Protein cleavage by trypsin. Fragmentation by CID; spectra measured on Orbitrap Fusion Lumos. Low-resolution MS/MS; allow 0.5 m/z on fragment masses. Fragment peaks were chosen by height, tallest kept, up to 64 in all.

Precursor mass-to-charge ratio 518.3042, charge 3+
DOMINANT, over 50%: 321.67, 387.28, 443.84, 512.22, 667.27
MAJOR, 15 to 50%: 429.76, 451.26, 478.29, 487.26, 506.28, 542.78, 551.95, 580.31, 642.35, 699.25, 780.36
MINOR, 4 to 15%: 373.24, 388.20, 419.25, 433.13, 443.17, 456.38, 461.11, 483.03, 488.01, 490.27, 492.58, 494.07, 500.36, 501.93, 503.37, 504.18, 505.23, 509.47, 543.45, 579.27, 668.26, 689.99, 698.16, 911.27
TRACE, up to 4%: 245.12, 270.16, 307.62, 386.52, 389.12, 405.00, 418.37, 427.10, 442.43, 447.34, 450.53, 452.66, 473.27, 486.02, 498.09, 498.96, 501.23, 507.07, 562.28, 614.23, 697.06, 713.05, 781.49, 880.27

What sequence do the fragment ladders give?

The precursor's neutral mass is 1551.891 Da, given m/z 518.3042 and charge 3+.

y fragments, read from the C-terminus, starting with one water and one proton (19.018):
y1 451.26: +432.24 = K(+304.21)
y2 580.31: +129.05 = E
y3 667.27: +86.96 = S
y4 780.36: +113.09 = L/I
From the end of the y ladder to the whole peptide (MH+): 772.54 = a gap (residues unknown)

b series, N-terminal end first, starting from the mass of a proton (1.007):
b2 505.23: +504.22 = a gap that could be A + E, or L/I + S, or T + V, after taking off the terminal +304.21
b3 642.35: +137.12 = H

Given the precursor mass, the b ion at 642.35 and the y ion at 780.36 break bonds that are 131.20 apart: M

So far the sequence reads (504.22 Da)HMLSEK[TMTpro], with masses in place of the unread parts. Any L could be I.

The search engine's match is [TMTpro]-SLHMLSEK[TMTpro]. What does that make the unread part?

[TMTpro]-SL accounts for the 504.22 gap (calc. 504.323).
Total: 1551.894 Da calculated, 1551.891 Da from the precursor.

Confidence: near certain
Marked peaks:
  321.67 b3++
  387.28 b4++
  443.84 b5++
  451.26 y1
  456.38 y5++
  478.29 b6-H2O++
  487.26 b6++ or b2-H2O
  505.23 b2
  512.22 precursor-H2O+++
  542.78 b7-H2O++
  551.95 b7++
  562.28 y2-H2O
  580.31 y2
  642.35 b3
  667.27 y3
  668.26 y3 iso1
  780.36 y4
  781.49 y4 iso1